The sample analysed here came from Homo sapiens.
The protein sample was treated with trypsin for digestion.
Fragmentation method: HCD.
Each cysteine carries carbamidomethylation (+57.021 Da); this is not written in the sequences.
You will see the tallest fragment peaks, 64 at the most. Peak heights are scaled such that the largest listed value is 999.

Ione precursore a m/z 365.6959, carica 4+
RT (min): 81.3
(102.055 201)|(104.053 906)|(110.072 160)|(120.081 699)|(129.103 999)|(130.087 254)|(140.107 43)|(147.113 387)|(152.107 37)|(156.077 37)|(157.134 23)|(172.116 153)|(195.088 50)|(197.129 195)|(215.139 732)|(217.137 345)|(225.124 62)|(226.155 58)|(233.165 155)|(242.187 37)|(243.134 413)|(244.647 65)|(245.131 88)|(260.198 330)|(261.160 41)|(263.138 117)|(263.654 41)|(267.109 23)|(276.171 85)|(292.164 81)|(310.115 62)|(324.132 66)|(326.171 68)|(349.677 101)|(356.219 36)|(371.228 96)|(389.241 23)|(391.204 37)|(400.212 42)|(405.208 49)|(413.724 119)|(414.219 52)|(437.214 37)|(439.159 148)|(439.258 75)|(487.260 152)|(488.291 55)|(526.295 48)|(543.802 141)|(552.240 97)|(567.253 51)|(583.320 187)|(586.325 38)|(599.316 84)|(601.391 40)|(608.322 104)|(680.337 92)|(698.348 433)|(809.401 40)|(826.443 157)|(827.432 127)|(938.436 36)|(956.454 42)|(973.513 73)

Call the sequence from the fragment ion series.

The neutral mass of the precursor (m/z 365.6959, 4+) is 1458.754 Da.

y series | from C-terminus | start H2O + H+ (19.018):
y1 147.113: +128.095 = K
y2 260.198: +113.085 = L/I
y3 389.241: +129.043 = E
y4 526.295: +137.054 = H
y5 583.320: +57.025 = G
y6 698.348: +115.028 = maybe D
y7 826.443: +128.095 = K
y8 973.513: +147.070 = F
From the last y ion to the intact peptide (MH+): 486.25 = residues not identified by this step

b-ion ladder, read starting at the N-terminus, from a single proton (1.007):
b2 245.131: +244.124 = possibly F + P, or L/I + M (order not shown)
b4 487.260: +242.129 = possibly E + L/I, or K + N (order not shown)

Sequence with mass gaps: [244.124][242.129]FK[115.028]GHELK. Mass does not tell L from I, so L stands for either.

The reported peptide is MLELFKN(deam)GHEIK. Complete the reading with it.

244.124: ML, 244.125 by calculation
242.129: EL, 242.127 by calculation
115.028: N(deam), 115.027 by calculation
Total: 1458.754 Da calculated, 1458.754 Da from the precursor.

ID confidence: confident
Peak assignments: 102.06 immonium E, 104.05 immonium M, 110.07 immonium H, 120.08 immonium F, 129.10 y1-H2O, 130.09 y1-NH3, 147.11 y1, 195.09 int. GH, 215.14 int. LE-CO, 217.14 a2, 225.12 int. LE-H2O, 233.17 int. LF-CO, 242.19 y2-H2O, 243.13 int. LE, 245.13 b2, 260.20 y2, 261.16 int. LF, 263.65 y4++, 267.11 int. HE, 276.17 int. FK, 292.16 y5++, 310.12 int. N(deam)GH, 324.13 int. GHE, 349.68 y6++, 356.22 int. LEL, 371.23 y3-H2O, 389.24 y3, 405.21 y7-NH3++, 413.72 y7++, 437.21 int. GHEI, 439.16 int. N(deam)GHE, 487.26 b4, 526.30 y4, 543.80 y9++, 583.32 y5, 599.32 y10-H2O++, 608.32 y10++, 680.34 y6-H2O, 698.35 y6, 826.44 y7, 973.51 y8